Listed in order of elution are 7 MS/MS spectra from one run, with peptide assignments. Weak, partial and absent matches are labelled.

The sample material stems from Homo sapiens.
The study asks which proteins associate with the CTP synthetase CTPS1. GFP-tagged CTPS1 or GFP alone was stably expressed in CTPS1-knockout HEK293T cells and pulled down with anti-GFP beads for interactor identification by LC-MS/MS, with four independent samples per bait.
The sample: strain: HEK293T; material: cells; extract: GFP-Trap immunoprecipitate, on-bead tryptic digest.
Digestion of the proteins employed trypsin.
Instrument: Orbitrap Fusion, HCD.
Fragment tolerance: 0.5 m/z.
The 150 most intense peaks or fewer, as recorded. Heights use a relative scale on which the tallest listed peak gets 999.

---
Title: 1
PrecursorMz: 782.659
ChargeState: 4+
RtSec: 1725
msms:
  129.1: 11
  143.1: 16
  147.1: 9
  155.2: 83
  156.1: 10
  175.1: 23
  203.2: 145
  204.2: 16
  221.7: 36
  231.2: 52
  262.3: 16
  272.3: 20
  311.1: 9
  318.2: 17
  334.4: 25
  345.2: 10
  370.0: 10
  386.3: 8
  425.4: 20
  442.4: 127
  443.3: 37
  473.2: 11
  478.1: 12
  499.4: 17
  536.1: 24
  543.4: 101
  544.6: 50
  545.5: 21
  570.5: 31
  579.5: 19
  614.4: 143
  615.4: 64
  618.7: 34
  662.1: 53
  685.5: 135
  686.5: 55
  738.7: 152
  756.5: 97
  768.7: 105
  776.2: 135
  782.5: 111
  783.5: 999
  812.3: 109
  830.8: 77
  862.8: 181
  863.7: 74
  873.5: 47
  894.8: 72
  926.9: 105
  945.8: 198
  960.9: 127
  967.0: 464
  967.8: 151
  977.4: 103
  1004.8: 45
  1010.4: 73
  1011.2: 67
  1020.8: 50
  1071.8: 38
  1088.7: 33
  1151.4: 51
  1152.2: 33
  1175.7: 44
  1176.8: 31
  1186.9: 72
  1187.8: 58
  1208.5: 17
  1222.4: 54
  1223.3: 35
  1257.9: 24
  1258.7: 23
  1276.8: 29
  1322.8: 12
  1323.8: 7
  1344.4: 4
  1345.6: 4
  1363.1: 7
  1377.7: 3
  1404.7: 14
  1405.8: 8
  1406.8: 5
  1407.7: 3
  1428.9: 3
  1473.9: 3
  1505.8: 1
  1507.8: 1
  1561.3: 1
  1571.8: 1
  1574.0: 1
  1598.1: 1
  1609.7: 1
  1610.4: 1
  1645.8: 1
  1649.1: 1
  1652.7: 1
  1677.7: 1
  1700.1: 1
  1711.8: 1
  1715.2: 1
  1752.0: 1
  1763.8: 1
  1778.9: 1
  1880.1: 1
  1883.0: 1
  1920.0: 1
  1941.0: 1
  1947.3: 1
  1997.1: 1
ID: VMSTQRVANTSTQTM[+15.9949]GPR[+28.0313]PAAAAAAATPAVR
Confidence in the match: 0.70
Matched peaks: 175.1 -> y1, 345.2 -> y3, 442.4 -> y4, 221.7 -> y4²⁺, 543.4 -> y5, 272.3 -> y5²⁺, 614.4 -> y6, 685.5 -> y7, 756.5 -> y8, 738.7 -> y16²⁺, 812.3 -> y17²⁺, 926.9 -> y19²⁺, 977.4 -> y20²⁺, 1020.8 -> y21²⁺, 776.2 -> y24³⁺, 967.0 -> y29³⁺, 1010.4 -> y30³⁺, 231.2 -> b2, 318.2 -> b3, 873.5 -> b8, 1088.7 -> b10, 1175.7 -> b11, 1276.8 -> b12, 1404.7 -> b13, 1505.8 -> b14, 1151.4 -> b22²⁺, 1186.9 -> b23²⁺, 1222.4 -> b24²⁺, 1257.9 -> b25²⁺, 425.4 -> y4-NH3, 1258.7 -> b12-H2O, 203.2 -> a2, 862.8 -> y18²⁺ or b26³⁺, 960.9 -> y29-H2O³⁺ or y29-NH3³⁺, 443.3 -> y4 M+1, 615.4 -> y6 M+1, 1176.8 -> b11 M+1, 1405.8 -> b13 M+1

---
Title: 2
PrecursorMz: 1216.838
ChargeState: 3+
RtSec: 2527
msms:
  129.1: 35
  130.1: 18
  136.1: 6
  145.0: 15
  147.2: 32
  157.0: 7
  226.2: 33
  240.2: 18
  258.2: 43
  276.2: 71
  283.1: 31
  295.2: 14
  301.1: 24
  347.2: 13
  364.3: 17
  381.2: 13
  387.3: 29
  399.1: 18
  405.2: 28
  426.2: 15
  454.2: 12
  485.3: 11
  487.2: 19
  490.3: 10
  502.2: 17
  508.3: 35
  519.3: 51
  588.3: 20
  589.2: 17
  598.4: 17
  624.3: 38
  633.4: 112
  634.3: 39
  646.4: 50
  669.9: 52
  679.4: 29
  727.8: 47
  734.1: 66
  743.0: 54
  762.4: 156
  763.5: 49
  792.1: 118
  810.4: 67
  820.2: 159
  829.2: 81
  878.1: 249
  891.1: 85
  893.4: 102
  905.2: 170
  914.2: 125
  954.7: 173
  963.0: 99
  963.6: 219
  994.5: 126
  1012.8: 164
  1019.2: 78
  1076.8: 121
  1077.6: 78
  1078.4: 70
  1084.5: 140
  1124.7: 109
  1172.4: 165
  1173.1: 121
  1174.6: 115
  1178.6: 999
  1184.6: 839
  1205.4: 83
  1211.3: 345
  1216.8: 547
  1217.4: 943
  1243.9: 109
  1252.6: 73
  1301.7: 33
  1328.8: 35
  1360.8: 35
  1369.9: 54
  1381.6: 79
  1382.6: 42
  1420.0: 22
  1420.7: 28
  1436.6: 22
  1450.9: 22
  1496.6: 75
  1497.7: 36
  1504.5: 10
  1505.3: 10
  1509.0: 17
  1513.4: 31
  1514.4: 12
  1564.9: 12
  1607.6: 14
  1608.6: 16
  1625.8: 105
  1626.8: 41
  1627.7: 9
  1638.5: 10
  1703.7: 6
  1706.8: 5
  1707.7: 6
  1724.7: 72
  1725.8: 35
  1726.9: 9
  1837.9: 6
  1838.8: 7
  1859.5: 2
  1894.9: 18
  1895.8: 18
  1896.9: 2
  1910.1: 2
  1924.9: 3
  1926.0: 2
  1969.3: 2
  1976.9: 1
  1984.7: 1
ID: SGSS[+79.9663]PKWTHDKYQGDGIVEDEEETMENNEEK
Confidence in the match: 0.75
Other candidates: SGS[+79.9663]SPKWTHDKYQGDGIVEDEEETMENNEEK (0.20)
Matched peaks (first sequence): 147.2 -> y1, 276.2 -> y2, 405.2 -> y3, 519.3 -> y4, 633.4 -> y5, 762.4 -> y6, 893.4 -> y7, 994.5 -> y8, 1252.6 -> y10, 1381.6 -> y11, 1496.6 -> y12, 1724.7 -> y14, 1837.9 -> y15, 1894.9 -> y16, 1243.9 -> y21²⁺, 1513.4 -> y25²⁺, 1084.5 -> y27³⁺, 624.3 -> b6, 810.4 -> b7, 646.4 -> b11²⁺, 727.8 -> b12²⁺, 792.1 -> b13²⁺, 878.1 -> b15²⁺, 1924.9 -> b17, 963.0 -> b17²⁺, 1012.8 -> b18²⁺, 129.1 -> y1-H2O, 258.2 -> y2-H2O, 387.3 -> y3-H2O, 1360.8 -> y23-H2O²⁺, 301.1 -> b4-H3PO4, 1436.6 -> b12-H2O, 743.0 -> b13-H3PO4²⁺, 829.2 -> b15-H3PO4²⁺, 914.2 -> b17-H3PO4²⁺, 954.7 -> b17-NH3²⁺, 1926.0 -> b18-H3PO4, 1625.8 -> y13 or y27²⁺, 1184.6 -> precursor-H3PO4³⁺, 1211.3 -> precursor-H2O³⁺, 634.3 -> y5 M+1, 763.5 -> y6 M+1, 1382.6 -> y11 M+1, 1497.7 -> y12 M+1, 1725.8 -> y14 M+1, 1838.8 -> y15 M+1, 1895.8 -> y16 M+1

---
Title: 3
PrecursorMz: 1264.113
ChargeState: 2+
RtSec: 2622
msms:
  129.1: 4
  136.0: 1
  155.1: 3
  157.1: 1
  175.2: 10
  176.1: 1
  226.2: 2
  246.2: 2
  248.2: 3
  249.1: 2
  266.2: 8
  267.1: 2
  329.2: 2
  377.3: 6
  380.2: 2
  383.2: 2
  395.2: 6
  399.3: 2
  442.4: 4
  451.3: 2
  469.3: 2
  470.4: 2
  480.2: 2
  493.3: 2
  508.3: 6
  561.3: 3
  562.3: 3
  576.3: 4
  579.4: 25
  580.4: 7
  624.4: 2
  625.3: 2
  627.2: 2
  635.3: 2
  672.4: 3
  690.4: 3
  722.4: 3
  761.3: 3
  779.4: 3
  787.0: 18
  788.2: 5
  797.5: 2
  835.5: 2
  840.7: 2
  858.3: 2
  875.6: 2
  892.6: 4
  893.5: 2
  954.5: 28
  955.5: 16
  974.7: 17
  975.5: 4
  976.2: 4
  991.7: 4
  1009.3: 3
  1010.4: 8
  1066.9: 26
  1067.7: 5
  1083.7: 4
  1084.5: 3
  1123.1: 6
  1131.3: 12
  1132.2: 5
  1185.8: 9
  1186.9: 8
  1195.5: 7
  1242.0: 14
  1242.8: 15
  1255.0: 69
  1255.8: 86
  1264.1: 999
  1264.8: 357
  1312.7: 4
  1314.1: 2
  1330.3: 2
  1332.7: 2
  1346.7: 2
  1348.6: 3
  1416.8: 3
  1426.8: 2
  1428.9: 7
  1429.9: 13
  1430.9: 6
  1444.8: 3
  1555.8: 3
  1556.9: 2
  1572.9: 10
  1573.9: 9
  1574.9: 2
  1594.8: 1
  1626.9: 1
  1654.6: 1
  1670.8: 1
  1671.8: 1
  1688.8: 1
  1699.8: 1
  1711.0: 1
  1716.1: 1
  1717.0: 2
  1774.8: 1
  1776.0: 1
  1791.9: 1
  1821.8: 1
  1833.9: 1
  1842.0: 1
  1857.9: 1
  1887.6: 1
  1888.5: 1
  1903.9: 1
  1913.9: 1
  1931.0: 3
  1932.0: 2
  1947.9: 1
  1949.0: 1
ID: HKELAPYDENWFYTRAASTAR selected as M+1
Confidence in the match: 0.99
Monoisotopic mass: 2525.2088 Da; Matched intensity: 16%; Residues the ladder does not order: P6-D8, N10-R15, A16-T19
Matched peaks: 175.2 -> y1, 246.2 -> y2, 576.3 -> y6, 722.4 -> y12²⁺, 1572.9 -> y13, 787.0 -> y13²⁺, 974.7 -> y16²⁺, 1010.4 -> y17²⁺, 1066.9 -> y18²⁺, 1131.3 -> y19²⁺, 1195.5 -> y20²⁺, 266.2 -> b2, 395.2 -> b3, 508.3 -> b4, 579.4 -> b5, 954.5 -> b8, 329.2 -> y3-H2O, 1312.7 -> y11-NH3, 1426.8 -> y12-NH3, 1555.8 -> y13-NH3, 1931.0 -> y16-NH3, 248.2 -> b2-H2O, 377.3 -> b3-H2O, 561.3 -> b5-H2O, 1255.0 -> precursor-H2O²⁺, 580.4 -> b5 M+1, 955.5 -> b8 M+1, 1556.9 -> y13-NH3 M+1, 1573.9 -> y13 M+1, 1932.0 -> y16-NH3 M+1

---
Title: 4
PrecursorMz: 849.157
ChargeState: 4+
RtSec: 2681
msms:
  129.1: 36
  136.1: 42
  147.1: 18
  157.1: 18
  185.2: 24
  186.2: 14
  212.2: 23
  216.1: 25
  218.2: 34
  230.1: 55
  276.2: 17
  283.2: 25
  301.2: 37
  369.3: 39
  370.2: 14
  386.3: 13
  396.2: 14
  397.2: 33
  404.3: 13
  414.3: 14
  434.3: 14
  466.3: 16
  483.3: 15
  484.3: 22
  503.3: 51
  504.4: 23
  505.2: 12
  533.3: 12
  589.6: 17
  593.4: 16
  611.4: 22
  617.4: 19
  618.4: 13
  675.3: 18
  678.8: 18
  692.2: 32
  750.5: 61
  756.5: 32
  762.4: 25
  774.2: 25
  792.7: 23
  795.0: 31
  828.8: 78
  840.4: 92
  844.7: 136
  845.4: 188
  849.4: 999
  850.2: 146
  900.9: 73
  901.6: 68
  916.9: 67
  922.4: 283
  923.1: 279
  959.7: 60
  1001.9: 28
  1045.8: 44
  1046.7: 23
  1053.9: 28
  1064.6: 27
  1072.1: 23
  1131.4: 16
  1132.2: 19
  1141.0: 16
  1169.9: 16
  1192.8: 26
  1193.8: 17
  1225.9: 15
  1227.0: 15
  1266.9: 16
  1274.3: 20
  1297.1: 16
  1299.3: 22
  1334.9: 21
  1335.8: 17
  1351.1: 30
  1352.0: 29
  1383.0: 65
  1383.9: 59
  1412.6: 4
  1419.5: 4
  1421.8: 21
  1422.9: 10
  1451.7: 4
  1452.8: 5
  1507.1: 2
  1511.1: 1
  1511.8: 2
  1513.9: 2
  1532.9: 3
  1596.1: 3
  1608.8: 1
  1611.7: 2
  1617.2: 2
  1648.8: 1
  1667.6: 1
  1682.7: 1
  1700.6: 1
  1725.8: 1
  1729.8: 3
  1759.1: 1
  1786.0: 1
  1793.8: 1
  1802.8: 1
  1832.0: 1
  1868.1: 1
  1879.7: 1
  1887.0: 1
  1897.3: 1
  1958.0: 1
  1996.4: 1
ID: QTAISQPASGNTFSHHSM[+15.9949]VSMLGKGFGDVGEAK selected as M+1
Confidence in the match: 0.55
Other candidates: QTAISQPASGNTFSHHSMVSM[+15.9949]LGKGFGDVGEAK selected as M+1 (0.40)
Matched peaks (first sequence): 147.1 -> y1, 218.2 -> y2, 404.3 -> y4, 503.3 -> y5, 675.3 -> y7, 1064.6 -> y11, 589.6 -> y12²⁺, 1001.9 -> y19²⁺, 1045.8 -> y20²⁺, 1169.9 -> y22²⁺, 1227.0 -> y23²⁺, 1383.0 -> y27²⁺, 922.4 -> y27³⁺, 230.1 -> b2, 301.2 -> b3, 414.3 -> b4, 129.1 -> y1-H2O, 212.2 -> b2-H2O, 283.2 -> b3-H2O, 396.2 -> b4-H2O, 397.2 -> b4-NH3, 483.3 -> b5-H2O, 484.3 -> b5-NH3, 611.4 -> b6-H2O, 844.7 -> precursor-H2O⁴⁺

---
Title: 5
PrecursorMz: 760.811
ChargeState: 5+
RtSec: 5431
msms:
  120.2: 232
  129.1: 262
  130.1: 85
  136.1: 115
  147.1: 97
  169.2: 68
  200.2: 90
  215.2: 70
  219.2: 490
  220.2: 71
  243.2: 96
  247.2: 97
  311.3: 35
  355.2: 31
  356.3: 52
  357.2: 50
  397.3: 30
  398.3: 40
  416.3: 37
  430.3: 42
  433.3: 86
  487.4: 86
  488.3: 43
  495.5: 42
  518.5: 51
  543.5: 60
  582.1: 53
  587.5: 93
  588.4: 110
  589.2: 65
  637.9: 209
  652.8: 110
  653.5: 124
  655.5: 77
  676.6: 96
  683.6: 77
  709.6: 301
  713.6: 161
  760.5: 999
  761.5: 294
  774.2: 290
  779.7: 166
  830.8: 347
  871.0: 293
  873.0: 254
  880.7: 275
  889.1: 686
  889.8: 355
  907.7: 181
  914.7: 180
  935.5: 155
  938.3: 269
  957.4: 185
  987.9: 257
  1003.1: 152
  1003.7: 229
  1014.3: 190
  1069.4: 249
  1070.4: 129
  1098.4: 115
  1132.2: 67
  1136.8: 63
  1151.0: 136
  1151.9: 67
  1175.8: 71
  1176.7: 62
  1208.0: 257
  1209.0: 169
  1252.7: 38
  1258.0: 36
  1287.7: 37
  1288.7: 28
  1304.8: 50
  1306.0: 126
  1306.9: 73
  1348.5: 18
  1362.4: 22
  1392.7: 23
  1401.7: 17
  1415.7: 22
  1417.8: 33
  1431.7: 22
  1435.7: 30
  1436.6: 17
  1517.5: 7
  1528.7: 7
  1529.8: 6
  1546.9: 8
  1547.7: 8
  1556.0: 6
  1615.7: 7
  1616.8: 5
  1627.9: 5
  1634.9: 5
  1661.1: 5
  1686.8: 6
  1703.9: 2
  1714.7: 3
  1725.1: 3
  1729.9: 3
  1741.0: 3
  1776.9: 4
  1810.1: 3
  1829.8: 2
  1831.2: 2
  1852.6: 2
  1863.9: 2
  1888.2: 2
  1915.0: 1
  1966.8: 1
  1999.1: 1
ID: FVDGLM[+15.9949]IHSGDPVNYYVDTAVRHVLLRQGVLGIK selected as M+2
Confidence in the match: 0.85
Monoisotopic mass: 3797.0087 Da; Matched intensity: 31%; Residues the ladder does not order: F1-V2, D3-I7, S9-D11, P12-V13, T19-V30, L31-I33
Matched peaks: 147.1 -> y1, 430.3 -> y4, 880.7 -> y16²⁺, 938.3 -> y17²⁺, 987.9 -> y18²⁺, 1069.4 -> y19²⁺, 1151.0 -> y20²⁺, 1208.0 -> y21²⁺, 1306.0 -> y23²⁺, 871.0 -> y23³⁺, 1435.7 -> y26²⁺, 957.4 -> y26³⁺, 1003.1 -> y27³⁺, 247.2 -> b2, 129.1 -> y1-H2O, 243.2 -> y2-NH3, 219.2 -> a2, 120.2 -> imm(F), 136.1 -> imm(Y)

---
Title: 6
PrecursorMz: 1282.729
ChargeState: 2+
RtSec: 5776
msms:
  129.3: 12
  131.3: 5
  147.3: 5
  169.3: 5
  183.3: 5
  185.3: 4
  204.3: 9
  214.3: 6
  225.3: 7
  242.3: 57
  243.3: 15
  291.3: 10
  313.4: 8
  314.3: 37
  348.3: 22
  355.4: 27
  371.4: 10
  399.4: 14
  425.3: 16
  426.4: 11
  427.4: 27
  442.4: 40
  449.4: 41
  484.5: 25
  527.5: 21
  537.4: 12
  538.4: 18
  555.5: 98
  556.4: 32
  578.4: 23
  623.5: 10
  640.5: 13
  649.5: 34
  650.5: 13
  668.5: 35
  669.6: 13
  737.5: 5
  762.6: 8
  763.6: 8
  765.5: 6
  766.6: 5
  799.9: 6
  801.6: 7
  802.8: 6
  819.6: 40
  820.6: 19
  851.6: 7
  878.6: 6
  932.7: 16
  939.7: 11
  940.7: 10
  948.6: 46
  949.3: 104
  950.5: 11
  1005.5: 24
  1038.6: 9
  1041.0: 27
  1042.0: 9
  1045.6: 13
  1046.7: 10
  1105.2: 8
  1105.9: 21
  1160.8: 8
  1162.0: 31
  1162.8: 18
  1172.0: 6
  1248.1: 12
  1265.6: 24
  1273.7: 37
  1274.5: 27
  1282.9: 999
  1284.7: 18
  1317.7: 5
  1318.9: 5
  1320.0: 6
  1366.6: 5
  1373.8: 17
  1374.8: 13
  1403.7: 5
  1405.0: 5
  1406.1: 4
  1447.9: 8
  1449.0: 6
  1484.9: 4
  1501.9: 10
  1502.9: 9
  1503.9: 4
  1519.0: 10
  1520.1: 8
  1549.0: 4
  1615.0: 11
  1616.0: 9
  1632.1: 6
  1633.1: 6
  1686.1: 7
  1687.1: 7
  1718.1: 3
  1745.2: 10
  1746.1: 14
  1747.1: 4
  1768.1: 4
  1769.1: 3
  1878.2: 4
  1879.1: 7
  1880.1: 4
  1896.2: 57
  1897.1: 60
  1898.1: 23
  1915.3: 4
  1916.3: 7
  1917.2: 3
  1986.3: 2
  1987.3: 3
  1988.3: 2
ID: IQIEAIPLALQGRDIIGLAETGSGK selected as M+1
Confidence in the match: 0.99
Monoisotopic mass: 2562.4381 Da; Matched intensity: 39%; Residues the ladder does not order: I1-Q2, G12-R13
Matched peaks: 147.3 -> y1, 204.3 -> y2, 291.3 -> y3, 348.3 -> y4, 449.4 -> y5, 578.4 -> y6, 649.5 -> y7, 762.6 -> y8, 819.6 -> y9, 1160.8 -> y12, 1373.8 -> y14, 1501.9 -> y15, 1615.0 -> y16, 1686.1 -> y17, 1896.2 -> y19, 948.6 -> y19²⁺, 1005.5 -> y20²⁺, 1041.0 -> y21²⁺, 1105.2 -> y22²⁺, 1162.0 -> y23²⁺, 242.3 -> b2, 355.4 -> b3, 484.5 -> b4, 555.5 -> b5, 668.5 -> b6, 765.5 -> b7, 878.6 -> b8, 1519.0 -> b14, 1632.1 -> b15, 1745.2 -> b16, 1915.3 -> b18, 1986.3 -> b19, 129.3 -> y1-H2O, 801.6 -> y9-H2O, 1484.9 -> y15-NH3, 1878.2 -> y19-H2O, 1879.1 -> y19-NH3, 939.7 -> y19-H2O²⁺, 225.3 -> b2-NH3, 537.4 -> b5-H2O, 538.4 -> b5-NH3, 214.3 -> a2, 527.5 -> a5, 640.5 -> a6, 737.5 -> a7, 1273.7 -> precursor-H2O²⁺, 556.4 -> b5 M+1, 669.6 -> b6 M+1, 820.6 -> y9 M+1, 1374.8 -> y14 M+1, 1502.9 -> y15 M+1, 1520.1 -> b14 M+1, 1616.0 -> y16 M+1, 1633.1 -> b15 M+1, 1687.1 -> y17 M+1, 1880.1 -> y19-NH3 M+1, 1897.1 -> y19 M+1, 1987.3 -> b19 M+1

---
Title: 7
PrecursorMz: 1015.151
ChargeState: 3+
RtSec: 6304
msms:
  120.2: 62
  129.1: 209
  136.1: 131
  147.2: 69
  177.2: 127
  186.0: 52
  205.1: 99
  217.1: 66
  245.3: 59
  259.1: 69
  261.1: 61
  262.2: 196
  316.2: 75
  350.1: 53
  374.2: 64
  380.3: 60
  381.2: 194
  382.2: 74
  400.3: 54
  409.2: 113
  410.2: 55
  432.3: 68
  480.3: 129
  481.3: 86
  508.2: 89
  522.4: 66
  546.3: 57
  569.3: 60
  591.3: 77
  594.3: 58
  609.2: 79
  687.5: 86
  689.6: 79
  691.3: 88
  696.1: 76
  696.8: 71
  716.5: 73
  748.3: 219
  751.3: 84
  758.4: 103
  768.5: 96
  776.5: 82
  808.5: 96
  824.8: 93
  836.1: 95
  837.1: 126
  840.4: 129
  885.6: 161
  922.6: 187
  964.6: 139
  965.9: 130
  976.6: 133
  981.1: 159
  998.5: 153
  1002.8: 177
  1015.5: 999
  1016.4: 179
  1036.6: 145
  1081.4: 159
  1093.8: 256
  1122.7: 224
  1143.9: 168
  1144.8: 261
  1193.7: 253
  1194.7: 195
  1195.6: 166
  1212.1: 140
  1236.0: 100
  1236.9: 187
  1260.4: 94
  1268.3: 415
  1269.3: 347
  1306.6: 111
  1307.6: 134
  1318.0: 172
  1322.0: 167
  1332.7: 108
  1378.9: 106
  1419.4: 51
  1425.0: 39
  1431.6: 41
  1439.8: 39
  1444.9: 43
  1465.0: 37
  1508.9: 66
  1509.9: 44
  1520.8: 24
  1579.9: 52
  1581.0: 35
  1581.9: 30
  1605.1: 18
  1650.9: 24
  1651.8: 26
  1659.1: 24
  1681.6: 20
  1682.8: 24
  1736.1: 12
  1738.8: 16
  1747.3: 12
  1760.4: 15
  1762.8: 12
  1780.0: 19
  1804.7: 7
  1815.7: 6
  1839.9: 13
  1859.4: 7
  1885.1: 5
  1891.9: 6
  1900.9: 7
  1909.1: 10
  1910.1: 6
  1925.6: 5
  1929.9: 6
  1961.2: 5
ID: GFGFVTM[+15.9949]TNYEEAAMAIASLNGYRLGDK selected as M+1
Confidence in the match: 0.99
Monoisotopic mass: 3041.4263 Da; Matched intensity: 34%; Residues the ladder does not order: G1-F2, G3-F4, A16-I17, S19-L20, G22-R24, L25-D27
Matched peaks: 147.2 -> y1, 432.3 -> y4, 808.5 -> y7, 922.6 -> y8, 1122.7 -> y10, 1193.7 -> y11, 689.6 -> y13²⁺, 1508.9 -> y14, 1579.9 -> y15, 1650.9 -> y16, 1780.0 -> y17, 594.3 -> y17³⁺, 1909.1 -> y18, 1036.6 -> y19²⁺, 1093.8 -> y20²⁺, 1143.9 -> y21²⁺, 1268.3 -> y23²⁺, 1318.0 -> y24²⁺, 205.1 -> b2, 409.2 -> b4, 508.2 -> b5, 609.2 -> b6, 129.1 -> y1-H2O, 591.3 -> b6-H2O, 1439.8 -> b27-H2O²⁺, 177.2 -> a2, 262.2 -> y2 or b3, 120.2 -> imm(F), 136.1 -> imm(Y), 1194.7 -> y11 M+1, 1509.9 -> y14 M+1, 1581.0 -> y15 M+1, 1651.8 -> y16 M+1, 1910.1 -> y18 M+1